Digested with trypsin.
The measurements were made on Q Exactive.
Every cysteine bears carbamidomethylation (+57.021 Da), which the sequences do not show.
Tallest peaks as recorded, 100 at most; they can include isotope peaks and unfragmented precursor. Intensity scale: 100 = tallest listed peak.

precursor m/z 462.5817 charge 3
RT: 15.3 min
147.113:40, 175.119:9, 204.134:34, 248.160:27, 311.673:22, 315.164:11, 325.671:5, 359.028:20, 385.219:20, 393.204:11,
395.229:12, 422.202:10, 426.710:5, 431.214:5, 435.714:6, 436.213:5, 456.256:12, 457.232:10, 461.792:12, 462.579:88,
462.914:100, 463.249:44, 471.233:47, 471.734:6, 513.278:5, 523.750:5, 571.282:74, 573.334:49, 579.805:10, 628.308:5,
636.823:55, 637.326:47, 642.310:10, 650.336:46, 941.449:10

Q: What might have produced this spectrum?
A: LNERHYGALQGK
Confidence: 99%
Lower-ranked matches: n/a

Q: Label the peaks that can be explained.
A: 462.914 p^3 13C | 462.579 p^3 | 636.823 y11^2 | 573.334 y6 | 637.326 y11^2 13C | 471.233 b8^2 | 650.336 b5 | 463.249 p^3 13C2 | 147.113 y1 | 204.134 y2 | 315.164 y3-NH3 | 457.232 internal RHY | 941.449 b8 | 579.805 y10^2 | 435.714 b7^2 | 471.734 b8^2 13C | 325.671 b5^2 | 513.278 b4 | 436.213 b7^2 13C | 426.710 b7-H2O^2 | 628.308 y11-NH3^2

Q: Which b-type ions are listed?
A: b4, b5, b7 and b8.